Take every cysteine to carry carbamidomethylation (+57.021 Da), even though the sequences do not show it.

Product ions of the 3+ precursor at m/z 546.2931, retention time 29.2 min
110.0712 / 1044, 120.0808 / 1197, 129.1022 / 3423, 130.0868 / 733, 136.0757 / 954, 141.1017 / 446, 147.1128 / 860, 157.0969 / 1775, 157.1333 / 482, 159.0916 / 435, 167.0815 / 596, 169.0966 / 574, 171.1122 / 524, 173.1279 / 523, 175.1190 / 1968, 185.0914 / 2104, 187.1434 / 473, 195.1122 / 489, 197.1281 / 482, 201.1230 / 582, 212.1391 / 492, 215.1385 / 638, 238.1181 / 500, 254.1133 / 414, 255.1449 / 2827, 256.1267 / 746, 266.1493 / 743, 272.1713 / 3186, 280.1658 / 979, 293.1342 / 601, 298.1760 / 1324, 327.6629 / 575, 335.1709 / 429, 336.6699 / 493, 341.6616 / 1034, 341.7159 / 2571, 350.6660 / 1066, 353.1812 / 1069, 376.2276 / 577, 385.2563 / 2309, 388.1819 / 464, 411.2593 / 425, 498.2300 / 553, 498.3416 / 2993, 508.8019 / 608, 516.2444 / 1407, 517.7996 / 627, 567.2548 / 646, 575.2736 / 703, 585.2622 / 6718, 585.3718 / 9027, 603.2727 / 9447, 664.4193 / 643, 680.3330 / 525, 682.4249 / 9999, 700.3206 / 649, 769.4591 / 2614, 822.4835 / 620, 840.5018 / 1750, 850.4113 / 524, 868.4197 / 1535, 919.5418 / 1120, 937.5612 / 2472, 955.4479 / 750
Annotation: {"y1": 175.12, "y2": 272.17, "y3": 385.26, "y4": 498.34, "y5": 585.37, "y6": 682.42, "y6^2+": 341.72, "y7": 769.46, "y8": 840.50, "y10^2+": 517.80, "b4": 388.18, "b6": 516.24, "b7": 603.27, "b8": 700.32, "b8^2+": 350.67, "b10": 868.42, "b11": 955.45, "y6-18": 664.42, "y7-18^2+": 376.23, "y8-18": 822.48, "y9-18": 919.54, "y10-18^2+": 508.80, "b2-17": 169.10, "b3-18": 255.14, "b3-17": 256.13, "b6-18": 498.23, "b7-18": 585.26, "b7-18^2+": 293.13, "b8-18^2+": 341.66, "b10-18": 850.41, "int SP-28": 157.10, "int SP-18": 167.08, "int SI-28": 173.13, "int SP": 185.09, "int PP": 195.11, "int SI": 201.12, "int PPA": 266.15, "int PSI-18": 280.17, "int PSI": 298.18, "int ASPP": 353.18, "int PSII": 411.26}
Potential peptides:
#1 KGSDGASPPASPSIIPR (0.99)
Formula: C70H117N21O24
Monoisotopic mass: 1635.8580 Da
Mass error: -0.3 ppm
Intensity explained: 81%
Bond coverage: 12 of 16
Neutral mass: 1635.857 Da
Stretches of unproven order: K1-D4, G5-A6

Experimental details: Sample details: run type: standard. For these spectra the fragmentation method was HCD. The sample consists of synthetic peptides.